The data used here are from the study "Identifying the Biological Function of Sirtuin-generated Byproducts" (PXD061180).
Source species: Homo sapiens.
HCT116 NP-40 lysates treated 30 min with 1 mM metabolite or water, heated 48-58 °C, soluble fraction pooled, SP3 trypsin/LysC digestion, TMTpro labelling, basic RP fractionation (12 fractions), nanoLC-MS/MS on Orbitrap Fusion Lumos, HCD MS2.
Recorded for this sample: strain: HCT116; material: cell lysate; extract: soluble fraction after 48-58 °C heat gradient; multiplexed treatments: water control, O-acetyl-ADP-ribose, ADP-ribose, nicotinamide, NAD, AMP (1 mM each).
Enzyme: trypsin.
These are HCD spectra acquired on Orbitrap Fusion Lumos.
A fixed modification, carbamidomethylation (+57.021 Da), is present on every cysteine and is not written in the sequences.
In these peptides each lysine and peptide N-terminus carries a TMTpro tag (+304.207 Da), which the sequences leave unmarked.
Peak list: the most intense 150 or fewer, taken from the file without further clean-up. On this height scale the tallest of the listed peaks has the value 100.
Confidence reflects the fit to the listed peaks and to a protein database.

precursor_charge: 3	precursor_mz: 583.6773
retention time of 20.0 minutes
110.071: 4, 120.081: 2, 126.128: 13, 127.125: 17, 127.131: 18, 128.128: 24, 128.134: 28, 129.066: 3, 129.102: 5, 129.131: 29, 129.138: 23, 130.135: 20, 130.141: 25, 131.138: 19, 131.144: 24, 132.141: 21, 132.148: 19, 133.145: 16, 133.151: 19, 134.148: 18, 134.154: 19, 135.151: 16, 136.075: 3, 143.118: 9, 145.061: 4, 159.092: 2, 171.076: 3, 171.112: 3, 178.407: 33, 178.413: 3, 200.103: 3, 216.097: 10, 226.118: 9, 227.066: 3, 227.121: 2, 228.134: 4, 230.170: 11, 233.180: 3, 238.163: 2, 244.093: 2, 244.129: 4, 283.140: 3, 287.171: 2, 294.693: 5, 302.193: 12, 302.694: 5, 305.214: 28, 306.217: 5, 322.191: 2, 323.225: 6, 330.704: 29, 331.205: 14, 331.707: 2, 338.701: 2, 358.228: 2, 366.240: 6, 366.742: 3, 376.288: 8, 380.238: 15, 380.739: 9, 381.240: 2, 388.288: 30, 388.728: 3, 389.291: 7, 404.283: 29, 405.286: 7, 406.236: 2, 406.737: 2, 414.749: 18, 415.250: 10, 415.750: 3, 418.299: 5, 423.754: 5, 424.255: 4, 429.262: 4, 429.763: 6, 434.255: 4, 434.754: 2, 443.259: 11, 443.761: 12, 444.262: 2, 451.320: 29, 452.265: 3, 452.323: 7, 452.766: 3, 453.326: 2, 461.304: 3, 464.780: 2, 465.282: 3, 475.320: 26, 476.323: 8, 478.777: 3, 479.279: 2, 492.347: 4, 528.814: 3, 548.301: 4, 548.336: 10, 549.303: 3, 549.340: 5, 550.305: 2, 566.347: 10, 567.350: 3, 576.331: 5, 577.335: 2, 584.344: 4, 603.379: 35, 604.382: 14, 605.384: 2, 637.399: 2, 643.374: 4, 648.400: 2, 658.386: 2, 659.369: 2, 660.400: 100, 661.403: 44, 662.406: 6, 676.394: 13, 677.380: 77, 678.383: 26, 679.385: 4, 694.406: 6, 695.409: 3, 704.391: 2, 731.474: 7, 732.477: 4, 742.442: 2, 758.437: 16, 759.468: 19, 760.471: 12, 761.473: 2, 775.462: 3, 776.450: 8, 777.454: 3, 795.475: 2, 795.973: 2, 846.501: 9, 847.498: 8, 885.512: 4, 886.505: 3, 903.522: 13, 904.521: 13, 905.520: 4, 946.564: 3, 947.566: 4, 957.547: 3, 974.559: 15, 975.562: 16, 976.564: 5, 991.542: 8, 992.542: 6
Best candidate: none found
Precursor neutral mass: 1748.010 Da